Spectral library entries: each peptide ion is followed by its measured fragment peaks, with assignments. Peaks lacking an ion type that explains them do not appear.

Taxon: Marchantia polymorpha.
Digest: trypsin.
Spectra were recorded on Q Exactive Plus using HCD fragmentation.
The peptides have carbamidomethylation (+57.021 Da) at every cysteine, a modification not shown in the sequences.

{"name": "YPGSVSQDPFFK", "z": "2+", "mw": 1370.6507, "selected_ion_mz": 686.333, "ions": [[120.08, 358, "immonium F"], [129.10, 197, "y1-H2O"], [130.09, 113, "y1-NH3"], [136.08, 491, "immonium Y"], [147.11, 256, "y1"], [224.10, 50, "internal PGS-H2O"], [233.13, 222, "a2"], [242.11, 110, "internal PGS"], [261.12, 149, "b2"], [276.17, 52, "y2-H2O"], [294.18, 286, "y2"], [318.14, 57, "b3"], [331.12, 38, "internal SQD"], [341.18, 84, "internal PGSV"], [387.17, 77, "b4-H2O"], [392.19, 66, "internal PFF"], [405.17, 64, "b4"], [441.25, 71, "y3"], [476.25, 96, "a5"], [486.23, 40, "b5-H2O"], [504.24, 70, "b5"], [538.30, 999, "y4"], [595.80, 51, "y11-H2O++"], [604.80, 572, "y11++"], [834.36, 208, "b8"], [868.42, 351, "y7"], [967.48, 125, "y8"], [1111.54, 426, "y10"], [1208.58, 75, "y11"]]}
Confidence in the match: confident, 99%